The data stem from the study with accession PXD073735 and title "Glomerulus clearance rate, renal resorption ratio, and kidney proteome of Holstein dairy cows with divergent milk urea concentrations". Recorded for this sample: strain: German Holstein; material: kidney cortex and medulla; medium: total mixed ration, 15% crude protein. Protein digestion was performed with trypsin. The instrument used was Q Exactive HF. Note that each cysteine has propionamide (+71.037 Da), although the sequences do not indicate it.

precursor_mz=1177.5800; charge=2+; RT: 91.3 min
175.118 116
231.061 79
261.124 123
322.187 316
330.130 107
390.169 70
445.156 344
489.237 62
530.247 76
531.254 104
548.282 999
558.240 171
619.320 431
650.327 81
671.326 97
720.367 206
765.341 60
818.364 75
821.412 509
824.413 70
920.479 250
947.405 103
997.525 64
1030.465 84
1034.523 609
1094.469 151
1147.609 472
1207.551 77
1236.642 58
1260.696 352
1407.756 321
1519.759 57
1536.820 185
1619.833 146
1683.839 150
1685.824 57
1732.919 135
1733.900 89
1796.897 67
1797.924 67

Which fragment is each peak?
y1 175.118 | b2 231.061 | int. LM[Oxidation] 261.124 | y2 322.187 | b3 330.130 | int. LM[Oxidation]E 390.169 | b4 445.156 | int. DILM[Oxidation] 489.237 | a5 530.247 | y4-NH3 531.254 | y4 548.282 | b5 558.240 | y5 619.320 | b6 671.326 | y6 720.367 | b7 818.364 | y7 821.412 | y8 920.479 | b8 947.405 | b9-CH4SO 1030.465 | y9 1034.523 | b9 1094.469 | y10 1147.609 | b10 1207.551 | y11 1260.696 | y12 1407.756 | y13-NH3 1519.759 | y13 1536.820 | y14-CH4SO 1619.833 | y14 1683.839 | y15-CH4SO 1732.919

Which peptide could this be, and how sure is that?
DDVDILM[Oxidation]EFLLNVTTAPEFR
Chance of being right: 0.99

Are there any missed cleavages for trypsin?
No.

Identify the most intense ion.
That peak, m/z 548.282, is y4: the last 4 residues (PEFR), charge 1+.